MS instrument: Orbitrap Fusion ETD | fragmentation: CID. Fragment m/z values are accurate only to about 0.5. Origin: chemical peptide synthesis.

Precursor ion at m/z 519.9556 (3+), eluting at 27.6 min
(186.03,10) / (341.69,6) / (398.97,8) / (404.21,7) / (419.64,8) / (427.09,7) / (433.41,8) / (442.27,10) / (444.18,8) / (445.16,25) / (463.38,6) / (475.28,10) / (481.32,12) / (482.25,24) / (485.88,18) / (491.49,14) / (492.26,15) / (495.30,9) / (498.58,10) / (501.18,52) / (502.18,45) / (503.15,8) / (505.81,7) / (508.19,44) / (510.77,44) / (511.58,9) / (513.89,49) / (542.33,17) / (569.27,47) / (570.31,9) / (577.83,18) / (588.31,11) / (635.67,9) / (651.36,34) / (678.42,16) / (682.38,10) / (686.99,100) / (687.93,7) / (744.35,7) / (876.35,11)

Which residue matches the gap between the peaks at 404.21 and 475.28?
That is a gap of 71.07, so it matches alanine (A) (residue mass 71.04).

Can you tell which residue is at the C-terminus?
R, that is, arginine.

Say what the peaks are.
y4+ 482.25; y5+ +S 569.27; y6+ +L 682.38; y6++ 341.69; y7++ +N 398.97; y8++ +S 442.27; y9++ +S 485.88; y10++ +I 542.33; y11++ +A 577.83; y12++ +F 651.36; y13++ +A 686.99; y14+++ +K 501.18; b2+ +GK 186.03; b4+ +AF 404.21; b5+ +A 475.28; b6+ +I 588.31; b9+ +SSN 876.35; b10++ +L 495.30; b13++ +SGH 635.67; y8-H2O++ 433.41; b8-H2O+ 744.35; p-H2O+++ 513.89

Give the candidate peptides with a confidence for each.
#1 GKAFAISSNLSGHLR, 0.99

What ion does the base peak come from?
For m/z 686.99, the assignment is y13++: the last 13 residues (AFAISSNLSGHLR), charge 2+.

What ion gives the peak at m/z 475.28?
For m/z 475.28, the assignment is b5+: the first 5 residues (GKAFA), charge 1+.

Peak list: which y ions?
y4, y5, y6, y7, y8, y9, y10, y11, y12, y13 and y14.